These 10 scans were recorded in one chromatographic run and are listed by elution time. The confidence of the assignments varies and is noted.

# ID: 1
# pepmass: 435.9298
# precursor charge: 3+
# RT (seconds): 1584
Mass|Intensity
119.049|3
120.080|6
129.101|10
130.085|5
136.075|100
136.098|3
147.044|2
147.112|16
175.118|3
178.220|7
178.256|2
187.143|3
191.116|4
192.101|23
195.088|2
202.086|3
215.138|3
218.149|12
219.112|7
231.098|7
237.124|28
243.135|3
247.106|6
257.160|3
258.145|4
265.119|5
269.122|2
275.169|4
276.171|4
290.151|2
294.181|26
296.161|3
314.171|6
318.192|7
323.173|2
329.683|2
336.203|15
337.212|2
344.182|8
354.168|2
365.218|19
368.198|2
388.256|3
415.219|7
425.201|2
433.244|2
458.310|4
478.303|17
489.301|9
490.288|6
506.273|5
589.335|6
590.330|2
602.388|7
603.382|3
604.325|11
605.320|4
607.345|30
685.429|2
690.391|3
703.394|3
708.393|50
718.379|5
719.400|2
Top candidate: HVVPGNVLTLQK picked at isotope +1
Match probability: 90%
Bonds covered: 7 of 11; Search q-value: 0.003; Protein match: Uncharacterized protein (I4F81_001984, A0ACC3BN86)
Fragment ions:
- y1, 147.112
- y2, 275.169
- y3, 388.256
- y4, 489.301
- y5, 602.388
- b3, 336.203
- b6, 604.325
- b7, 703.394
- y1-H2O, 129.101
- y1-NH3, 130.085
- y2-H2O, 257.160
- y2-NH3, 258.145
- b3-H2O, 318.192

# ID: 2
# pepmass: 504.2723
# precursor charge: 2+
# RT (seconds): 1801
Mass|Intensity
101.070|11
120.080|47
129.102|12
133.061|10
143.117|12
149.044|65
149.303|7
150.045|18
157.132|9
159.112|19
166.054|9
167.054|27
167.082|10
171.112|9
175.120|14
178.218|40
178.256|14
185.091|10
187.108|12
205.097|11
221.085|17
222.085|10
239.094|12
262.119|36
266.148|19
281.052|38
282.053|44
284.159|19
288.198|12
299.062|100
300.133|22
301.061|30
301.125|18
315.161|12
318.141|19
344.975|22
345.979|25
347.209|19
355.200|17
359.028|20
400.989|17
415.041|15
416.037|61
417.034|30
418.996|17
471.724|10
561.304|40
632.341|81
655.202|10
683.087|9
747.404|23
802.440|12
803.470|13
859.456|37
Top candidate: FGGLAGELSR picked at isotope +1
Match probability: 99%
Bonds covered: 6 of 9; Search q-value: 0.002; Protein match: Uncharacterized protein (I4F81_000055, A0ACC3BHX3)
Fragment ions:
- y1, 175.120
- y5, 561.304
- y6, 632.341
- y8, 802.440
- y9, 859.456
- b2, 205.097
- b3, 262.119
- Imm-F, 120.080

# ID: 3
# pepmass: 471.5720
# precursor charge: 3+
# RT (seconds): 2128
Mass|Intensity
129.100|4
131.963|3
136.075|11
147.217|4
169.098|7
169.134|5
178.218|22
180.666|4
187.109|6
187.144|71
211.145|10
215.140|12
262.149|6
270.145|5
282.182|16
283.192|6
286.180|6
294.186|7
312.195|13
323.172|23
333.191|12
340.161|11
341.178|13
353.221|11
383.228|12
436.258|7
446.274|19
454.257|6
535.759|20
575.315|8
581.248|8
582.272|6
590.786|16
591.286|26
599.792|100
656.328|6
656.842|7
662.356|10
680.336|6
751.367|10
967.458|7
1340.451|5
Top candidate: TLQESVASELASR with a sodium ion in place of a proton (+21.982 Da) (unlocalised)
Match probability: 90%
Protein match: Uncharacterized protein (I4F81_012240, A0ACC3CHW7)
Fragment ions:
- y2, 262.149
- y3, 333.191
- y4, 446.274
- y5, 575.315
- y6, 662.356
- y10²⁺, 535.759
- y11²⁺, 599.792
- y12²⁺, 656.328
- b2, 215.140
- b5, 581.248
- b7, 751.367
- y11-H2O²⁺, 590.786
- a2, 187.144
- int(SV-H2O), 169.098
- int(SV), 187.109

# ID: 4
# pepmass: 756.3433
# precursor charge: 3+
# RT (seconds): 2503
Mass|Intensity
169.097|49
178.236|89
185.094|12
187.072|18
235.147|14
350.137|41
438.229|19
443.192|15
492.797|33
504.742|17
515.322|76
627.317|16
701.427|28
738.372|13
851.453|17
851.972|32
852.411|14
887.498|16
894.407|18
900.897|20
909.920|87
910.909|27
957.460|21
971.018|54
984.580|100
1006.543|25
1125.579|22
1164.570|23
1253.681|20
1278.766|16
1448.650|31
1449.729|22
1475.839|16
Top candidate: GEYVPGSEPTADAVGTFEAGYK and a sodium ion in place of a proton (+21.982 Da), position not fixed by the fragments
Match probability: 40%
Fragment ions:
- y4, 438.229
- y8, 894.407
- y14, 1448.650
- y18²⁺, 909.920
- b2, 187.072
- b3, 350.137
- y18-H2O²⁺, 900.897

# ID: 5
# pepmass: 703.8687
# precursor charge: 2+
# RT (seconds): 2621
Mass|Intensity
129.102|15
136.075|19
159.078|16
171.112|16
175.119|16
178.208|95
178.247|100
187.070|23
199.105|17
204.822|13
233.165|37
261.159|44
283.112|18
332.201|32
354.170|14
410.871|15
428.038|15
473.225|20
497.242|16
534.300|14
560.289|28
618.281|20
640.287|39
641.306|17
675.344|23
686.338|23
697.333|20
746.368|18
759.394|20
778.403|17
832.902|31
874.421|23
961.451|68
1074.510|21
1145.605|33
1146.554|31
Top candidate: FLALSQADAQWR picked at isotope +1
Match probability: 99%
Bonds covered: 7 of 11; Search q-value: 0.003; Protein match: Uncharacterized protein (I4F81_001305, A0ACC3BL68)
Fragment ions:
- y1, 175.119
- y4, 560.289
- y6, 746.368
- y7, 874.421
- y8, 961.451
- b2, 261.159
- b3, 332.201
- a2, 233.165

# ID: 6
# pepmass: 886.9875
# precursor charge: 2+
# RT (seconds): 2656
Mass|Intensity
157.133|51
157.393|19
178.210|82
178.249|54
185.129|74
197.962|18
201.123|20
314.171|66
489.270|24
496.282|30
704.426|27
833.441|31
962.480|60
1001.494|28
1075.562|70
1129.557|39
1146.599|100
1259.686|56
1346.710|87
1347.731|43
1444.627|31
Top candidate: not identified

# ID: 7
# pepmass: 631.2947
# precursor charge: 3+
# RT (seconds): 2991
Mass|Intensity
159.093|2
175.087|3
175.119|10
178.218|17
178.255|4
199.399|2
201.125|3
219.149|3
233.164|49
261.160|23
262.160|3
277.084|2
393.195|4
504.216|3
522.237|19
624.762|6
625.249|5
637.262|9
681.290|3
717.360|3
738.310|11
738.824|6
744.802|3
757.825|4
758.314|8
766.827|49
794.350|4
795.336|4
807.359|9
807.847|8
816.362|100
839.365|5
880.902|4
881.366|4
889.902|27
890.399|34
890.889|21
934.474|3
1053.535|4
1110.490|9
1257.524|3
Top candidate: no reliable match

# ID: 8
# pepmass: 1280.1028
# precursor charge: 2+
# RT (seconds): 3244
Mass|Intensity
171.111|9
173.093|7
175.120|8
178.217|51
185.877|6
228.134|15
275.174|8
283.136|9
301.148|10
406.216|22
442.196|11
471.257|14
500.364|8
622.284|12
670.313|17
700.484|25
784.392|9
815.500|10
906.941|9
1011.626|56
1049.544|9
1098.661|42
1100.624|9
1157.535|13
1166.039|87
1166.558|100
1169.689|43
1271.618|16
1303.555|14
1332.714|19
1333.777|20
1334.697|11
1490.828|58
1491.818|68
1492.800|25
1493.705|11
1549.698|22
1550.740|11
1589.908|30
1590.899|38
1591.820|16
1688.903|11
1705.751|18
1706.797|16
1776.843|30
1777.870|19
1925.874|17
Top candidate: IDPASGEIAGVFVSEQLSDTDMGAK, carrying a sodium ion in place of a proton (+21.982 Da) at an undetermined site
Match probability: 40%
Fragment ions:
- y3, 275.174
- y4, 406.216
- y6, 622.284
- y12, 1303.555
- y14, 1549.698
- y16, 1705.751
- y17, 1776.843
- y23²⁺, 1166.039
- b7, 670.313
- y23-NH3²⁺, 1157.535
- p-NH3²⁺, 1271.618
- int(AGV), 228.134
- int(PASGE), 442.196

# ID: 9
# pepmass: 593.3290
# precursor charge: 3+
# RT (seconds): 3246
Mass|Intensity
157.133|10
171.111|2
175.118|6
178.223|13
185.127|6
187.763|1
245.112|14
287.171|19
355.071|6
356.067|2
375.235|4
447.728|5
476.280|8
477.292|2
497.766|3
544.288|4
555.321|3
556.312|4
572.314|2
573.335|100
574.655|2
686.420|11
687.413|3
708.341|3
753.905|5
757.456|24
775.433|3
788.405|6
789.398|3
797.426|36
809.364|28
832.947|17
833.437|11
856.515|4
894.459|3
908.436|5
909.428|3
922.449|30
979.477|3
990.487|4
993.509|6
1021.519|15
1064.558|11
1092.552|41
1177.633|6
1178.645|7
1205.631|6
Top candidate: LASGELTDIVAIPTSIR plus a sodium ion in place of a proton (+21.982 Da), site not determined
Match probability: 90%
Protein match: Uncharacterized protein (I4F81_008456, A0ACC3C727)
Fragment ions:
- y1, 175.118
- y3, 375.235
- y4, 476.280
- y5, 573.335
- y5²⁺, 287.171
- y6, 686.420
- y7, 757.456
- y8, 856.515
- y14²⁺, 753.905
- y15²⁺, 797.426
- y16²⁺, 832.947
- b2, 185.127
- b8, 809.364
- b9, 922.449
- b10, 1021.519
- b11, 1092.552
- b12, 1205.631
- y5-H2O, 555.321
- y5-NH3, 556.312
- a2, 157.133
- a11, 1064.558
- int(VA), 171.111

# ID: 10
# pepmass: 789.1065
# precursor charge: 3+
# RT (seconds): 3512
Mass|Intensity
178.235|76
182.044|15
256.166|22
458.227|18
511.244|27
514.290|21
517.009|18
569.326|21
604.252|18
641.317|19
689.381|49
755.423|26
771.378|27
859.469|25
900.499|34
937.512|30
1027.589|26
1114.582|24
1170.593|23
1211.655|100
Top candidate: IAALEAADVTVVPSPAGIGAAMLAR picked at isotope +1
Match probability: 90%
Bonds covered: 7 of 24; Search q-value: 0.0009; Protein match: Uncharacterized protein (I4F81_007711, A0ACC3C613)
Fragment ions:
- y7, 689.381
- y9, 859.469
- y11, 1027.589
- y11²⁺, 514.290
- y12, 1114.582
- y13, 1211.655
- b3, 256.166
- b6, 569.326
- b10-H2O, 937.512

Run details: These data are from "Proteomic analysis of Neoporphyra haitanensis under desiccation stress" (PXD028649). Taxon: Pyropia haitanensis. Enzyme: trypsin. MS2 spectra: HCD, acquired on Orbitrap Fusion Lumos.